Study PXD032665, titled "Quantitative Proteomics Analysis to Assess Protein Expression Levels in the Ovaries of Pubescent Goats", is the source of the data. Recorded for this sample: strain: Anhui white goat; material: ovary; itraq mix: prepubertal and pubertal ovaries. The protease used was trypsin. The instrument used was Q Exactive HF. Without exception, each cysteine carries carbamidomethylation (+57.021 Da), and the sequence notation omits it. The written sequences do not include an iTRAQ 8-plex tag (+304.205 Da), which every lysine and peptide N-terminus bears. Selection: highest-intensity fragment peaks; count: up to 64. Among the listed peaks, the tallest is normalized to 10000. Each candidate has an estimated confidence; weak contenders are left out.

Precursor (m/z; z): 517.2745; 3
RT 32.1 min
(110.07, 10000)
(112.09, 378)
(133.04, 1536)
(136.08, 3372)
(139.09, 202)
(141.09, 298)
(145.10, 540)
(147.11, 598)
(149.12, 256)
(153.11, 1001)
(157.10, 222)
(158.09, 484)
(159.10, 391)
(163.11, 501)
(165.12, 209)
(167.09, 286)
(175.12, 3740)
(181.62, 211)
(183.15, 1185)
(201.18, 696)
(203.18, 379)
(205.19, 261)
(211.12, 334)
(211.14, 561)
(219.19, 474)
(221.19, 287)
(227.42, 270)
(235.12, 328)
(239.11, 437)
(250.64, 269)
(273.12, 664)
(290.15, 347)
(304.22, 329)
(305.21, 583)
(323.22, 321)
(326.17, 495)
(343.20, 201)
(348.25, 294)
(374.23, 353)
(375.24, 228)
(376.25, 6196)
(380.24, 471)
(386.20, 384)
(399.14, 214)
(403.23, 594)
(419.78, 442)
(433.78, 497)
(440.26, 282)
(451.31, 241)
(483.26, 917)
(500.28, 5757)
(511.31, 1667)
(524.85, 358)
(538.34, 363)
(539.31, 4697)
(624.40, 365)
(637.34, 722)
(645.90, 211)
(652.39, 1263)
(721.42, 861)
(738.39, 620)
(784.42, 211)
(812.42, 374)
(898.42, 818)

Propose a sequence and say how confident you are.
AYICTHPLDR
ID confidence: near certain, 99%
Close rivals: none found

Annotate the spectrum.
{"110.07": "Imm-H", "376.25": "b1", "500.28": "y4", "539.31": "b2", "175.12": "y1", "136.08": "Imm-Y", "511.31": "a2", "133.04": "Imm-C(cam)", "652.39": "b3", "183.15": "internal-PL-CO", "483.26": "y4-NH3", "898.42": "y7", "637.34": "y5", "273.12": "y2-NH3", "738.39": "y6", "403.23": "y3", "211.14": "internal-PL", "326.17": "internal-PLD", "158.09": "y1-NH3", "239.11": "internal-TH", "386.20": "y3-NH3", "112.09": "Imm-R-NH3", "812.42": "b4", "624.40": "a3", "290.15": "y2", "211.12": "internal-TH-CO", "348.25": "a1", "250.64": "y4^2", "399.14": "internal-CTH"}

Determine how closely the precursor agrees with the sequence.
m/z (calc) = 517.2748; error = -0.6 ppm.

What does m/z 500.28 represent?
The peak at m/z 500.28 comes from y4, that is, the last 4 residues (PLDR), charge 1+.

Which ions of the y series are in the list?
y1, y2, y3, y4, y5, y6 and y7.

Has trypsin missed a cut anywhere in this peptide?
The peptide contains none.